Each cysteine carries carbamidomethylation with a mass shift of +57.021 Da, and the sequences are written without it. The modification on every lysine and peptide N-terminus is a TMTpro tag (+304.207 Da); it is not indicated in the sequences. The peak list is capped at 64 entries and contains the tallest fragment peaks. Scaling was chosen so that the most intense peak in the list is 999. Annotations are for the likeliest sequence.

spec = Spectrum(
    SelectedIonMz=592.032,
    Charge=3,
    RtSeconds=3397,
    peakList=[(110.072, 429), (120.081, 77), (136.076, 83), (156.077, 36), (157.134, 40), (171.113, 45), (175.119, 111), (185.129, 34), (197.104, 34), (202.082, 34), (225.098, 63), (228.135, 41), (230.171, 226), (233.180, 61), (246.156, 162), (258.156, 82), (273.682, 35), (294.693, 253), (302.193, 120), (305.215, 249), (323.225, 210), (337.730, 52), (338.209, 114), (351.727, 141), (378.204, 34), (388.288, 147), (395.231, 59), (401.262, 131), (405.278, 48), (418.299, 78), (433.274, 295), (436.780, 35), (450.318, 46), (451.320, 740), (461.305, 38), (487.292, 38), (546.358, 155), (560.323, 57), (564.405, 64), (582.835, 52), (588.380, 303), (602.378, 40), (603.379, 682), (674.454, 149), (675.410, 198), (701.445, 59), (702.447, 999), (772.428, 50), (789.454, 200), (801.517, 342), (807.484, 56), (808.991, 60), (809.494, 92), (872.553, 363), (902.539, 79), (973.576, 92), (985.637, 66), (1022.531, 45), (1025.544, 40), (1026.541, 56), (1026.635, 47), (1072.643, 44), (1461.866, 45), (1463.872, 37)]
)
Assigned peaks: 451.320 (y1 +K), 588.380 (y2 +H), 294.693 (y2++), 675.410 (y3 +S), 338.209 (y3++), 789.454 (y4 +N), 395.231 (y4++), 902.539 (y5 +L), 973.576 (y6 +A), 487.292 (y6++), 1072.643 (y7 +V), 433.274 (b1 +Q), 546.358 (b2 +L), 603.379 (b3 +G), 702.447 (b4 +V), 801.517 (b5 +V), 872.553 (b6 +A), 985.637 (b7 +L), 772.428 (y4-NH3), 405.278 (a1), 674.454 (a4), 157.134 (AL-CO internal), 171.113 (LG internal), 185.129 (AL internal), 197.104 (SH-CO internal), 202.082 (NS internal), 225.098 (SH internal), 228.135 (LN internal), 110.072 (immonium H), 305.215 (intact tag)
Shortlist: {"QLGVVALNSHK": "high, 99%"}
PTMs: only the fixed ones | Monoisotopic mass: 1773.0758 Da | Bonds covered: 10 of 10 | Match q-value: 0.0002 | Protein: Ubinuclein-2 (UBN2, Q6ZU65) | Neutral mass: 1773.074 Da | Order taken from the database: none

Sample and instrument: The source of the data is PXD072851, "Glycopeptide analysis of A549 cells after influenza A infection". The sample: organism: Homo sapiens; influenza A virus; strain: A549; material: cells; fraction: F14. The digest was prepared with trypsin. Peptides were fragmented with HCD.